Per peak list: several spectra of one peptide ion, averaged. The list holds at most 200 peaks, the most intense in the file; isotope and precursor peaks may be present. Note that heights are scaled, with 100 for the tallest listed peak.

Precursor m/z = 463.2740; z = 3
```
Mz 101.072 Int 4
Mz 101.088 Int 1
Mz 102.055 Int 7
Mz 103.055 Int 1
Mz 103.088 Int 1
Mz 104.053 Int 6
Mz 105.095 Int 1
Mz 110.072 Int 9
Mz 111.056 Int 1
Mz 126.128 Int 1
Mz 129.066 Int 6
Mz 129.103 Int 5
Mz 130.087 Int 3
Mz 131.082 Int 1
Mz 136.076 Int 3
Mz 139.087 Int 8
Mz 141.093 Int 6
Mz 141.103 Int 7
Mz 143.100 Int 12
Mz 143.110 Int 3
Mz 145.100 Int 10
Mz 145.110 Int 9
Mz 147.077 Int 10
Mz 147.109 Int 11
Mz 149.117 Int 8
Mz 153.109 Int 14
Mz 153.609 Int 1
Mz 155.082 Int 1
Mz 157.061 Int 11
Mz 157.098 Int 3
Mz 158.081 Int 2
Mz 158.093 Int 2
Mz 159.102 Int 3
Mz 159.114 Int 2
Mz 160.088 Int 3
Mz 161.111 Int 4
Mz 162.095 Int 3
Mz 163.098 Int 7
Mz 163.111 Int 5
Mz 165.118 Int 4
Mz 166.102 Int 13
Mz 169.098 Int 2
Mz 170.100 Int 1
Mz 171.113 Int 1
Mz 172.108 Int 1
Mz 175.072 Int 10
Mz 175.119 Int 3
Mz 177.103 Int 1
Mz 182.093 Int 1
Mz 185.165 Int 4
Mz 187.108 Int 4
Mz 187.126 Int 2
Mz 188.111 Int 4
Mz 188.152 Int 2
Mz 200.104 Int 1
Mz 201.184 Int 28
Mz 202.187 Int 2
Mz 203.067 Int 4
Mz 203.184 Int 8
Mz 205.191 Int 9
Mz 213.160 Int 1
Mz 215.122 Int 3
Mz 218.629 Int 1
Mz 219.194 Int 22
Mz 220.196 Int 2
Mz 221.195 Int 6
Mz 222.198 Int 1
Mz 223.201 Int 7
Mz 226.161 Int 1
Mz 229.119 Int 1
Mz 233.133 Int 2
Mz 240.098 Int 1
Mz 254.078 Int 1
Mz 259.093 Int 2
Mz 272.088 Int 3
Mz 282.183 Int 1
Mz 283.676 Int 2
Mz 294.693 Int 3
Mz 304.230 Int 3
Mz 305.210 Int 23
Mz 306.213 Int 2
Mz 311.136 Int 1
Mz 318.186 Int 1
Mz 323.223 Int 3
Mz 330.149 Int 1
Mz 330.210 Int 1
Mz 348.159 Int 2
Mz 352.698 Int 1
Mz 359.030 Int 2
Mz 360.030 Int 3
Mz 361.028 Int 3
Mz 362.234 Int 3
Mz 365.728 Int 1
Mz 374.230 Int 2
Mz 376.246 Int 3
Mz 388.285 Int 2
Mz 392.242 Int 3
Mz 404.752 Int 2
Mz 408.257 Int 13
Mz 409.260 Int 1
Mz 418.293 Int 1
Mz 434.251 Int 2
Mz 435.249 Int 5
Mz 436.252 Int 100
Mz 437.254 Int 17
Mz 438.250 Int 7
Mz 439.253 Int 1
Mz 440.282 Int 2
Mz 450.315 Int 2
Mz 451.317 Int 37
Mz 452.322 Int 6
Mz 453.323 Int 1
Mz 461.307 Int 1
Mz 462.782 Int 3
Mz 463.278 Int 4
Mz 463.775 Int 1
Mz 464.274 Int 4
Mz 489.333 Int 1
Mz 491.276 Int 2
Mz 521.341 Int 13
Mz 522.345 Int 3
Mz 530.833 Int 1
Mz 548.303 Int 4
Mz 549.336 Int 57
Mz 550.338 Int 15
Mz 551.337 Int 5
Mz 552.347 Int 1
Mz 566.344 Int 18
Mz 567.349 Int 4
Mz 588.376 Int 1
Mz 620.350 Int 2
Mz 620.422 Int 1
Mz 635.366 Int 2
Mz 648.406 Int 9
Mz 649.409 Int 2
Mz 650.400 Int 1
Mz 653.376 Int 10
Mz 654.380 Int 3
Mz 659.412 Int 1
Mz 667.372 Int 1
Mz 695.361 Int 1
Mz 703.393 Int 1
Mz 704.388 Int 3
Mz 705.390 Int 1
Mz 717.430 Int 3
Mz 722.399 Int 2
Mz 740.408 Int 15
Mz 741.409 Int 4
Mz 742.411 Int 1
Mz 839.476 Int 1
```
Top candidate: [+304.2054]-MLVSSDK[+304.2054] [confident]
Mods: an iTRAQ 8-plex tag on the N-terminus and an iTRAQ 8-plex tag on K7
Share of listed intensity explained: 53%
Cleavages seen: 6 of 6
Species: Escherichia coli
Explained peaks:
M immonium 104.05
int SS-CO 147.08
int SS-H2O 157.06
int VS-CO 159.11
int VS-H2O 169.10
int SS 175.07
int LV-CO 185.17
int VS 187.11
int SD 203.07
int LV 213.16
y1^2+ 226.16
y2^2+ 283.68
intact tag 305.21
intact tag isotope 306.21
y3-H2O^2+ 318.19
a1 408.26
a1 isotope 409.26
b1 436.25
b1 isotope 437.25
b1 2nd isotope 438.25
b1 3rd isotope 439.25
y1 451.32
y1 isotope 452.32
y1 2nd isotope 453.32
parent^3+ 463.28
a2 521.34
a2 isotope 522.35
b2 549.34
b2 isotope 550.34
b2 2nd isotope 551.34
b2 3rd isotope 552.35
y2 566.34
y2 isotope 567.35
y3-H2O 635.37
b3 648.41
b3 isotope 649.41
y3 653.38
y3 isotope 654.38
b4-H2O 717.43
y4-H2O 722.40
y4 740.41
y4 isotope 741.41
y4 2nd isotope 742.41
y5 839.48

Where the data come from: Species sampled: Escherichia coli. Fragmentation | HCD.